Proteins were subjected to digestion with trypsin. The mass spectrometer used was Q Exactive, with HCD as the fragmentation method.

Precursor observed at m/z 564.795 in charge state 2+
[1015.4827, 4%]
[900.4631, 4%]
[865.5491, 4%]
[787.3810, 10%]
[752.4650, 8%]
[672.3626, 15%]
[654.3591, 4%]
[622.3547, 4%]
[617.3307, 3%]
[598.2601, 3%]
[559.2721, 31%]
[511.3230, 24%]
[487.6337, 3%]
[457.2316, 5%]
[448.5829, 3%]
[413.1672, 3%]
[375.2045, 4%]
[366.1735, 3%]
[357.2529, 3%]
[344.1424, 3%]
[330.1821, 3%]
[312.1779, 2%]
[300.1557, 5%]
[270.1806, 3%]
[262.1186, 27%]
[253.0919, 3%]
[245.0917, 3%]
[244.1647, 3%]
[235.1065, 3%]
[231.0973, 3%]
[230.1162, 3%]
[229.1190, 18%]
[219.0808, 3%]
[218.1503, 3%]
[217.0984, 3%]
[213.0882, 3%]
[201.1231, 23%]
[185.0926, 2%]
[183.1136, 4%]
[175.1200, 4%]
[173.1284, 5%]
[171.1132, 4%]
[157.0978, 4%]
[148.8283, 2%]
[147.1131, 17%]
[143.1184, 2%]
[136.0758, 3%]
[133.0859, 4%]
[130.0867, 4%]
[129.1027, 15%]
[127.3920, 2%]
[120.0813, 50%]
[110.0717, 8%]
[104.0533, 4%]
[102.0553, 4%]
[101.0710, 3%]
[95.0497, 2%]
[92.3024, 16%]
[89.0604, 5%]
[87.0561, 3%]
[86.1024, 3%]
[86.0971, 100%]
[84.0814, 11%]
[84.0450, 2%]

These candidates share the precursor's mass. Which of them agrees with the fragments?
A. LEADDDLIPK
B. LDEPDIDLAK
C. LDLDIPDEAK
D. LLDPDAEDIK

LDLDIPDEAK, labeled C.

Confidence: 0.99
Marked peaks:
m/z 147.1131: y1
m/z 218.1503: y2
m/z 559.2721: y5
m/z 672.3626: y6
m/z 787.3810: y7
m/z 900.4631: y8
m/z 1015.4827: y9
m/z 229.1190: b2
m/z 457.2316: b4
m/z 129.1027: y1-H2O
m/z 130.0867: y1-NH3
m/z 201.1231: a2
m/z 185.0926: int. PD-CO
m/z 213.0882: int. PD
m/z 413.1672: int. PDEA
m/z 84.0450: E-H2O immonium
m/z 84.0814: K-NH3 immonium
m/z 86.0971: L/I immonium
m/z 102.0553: E immonium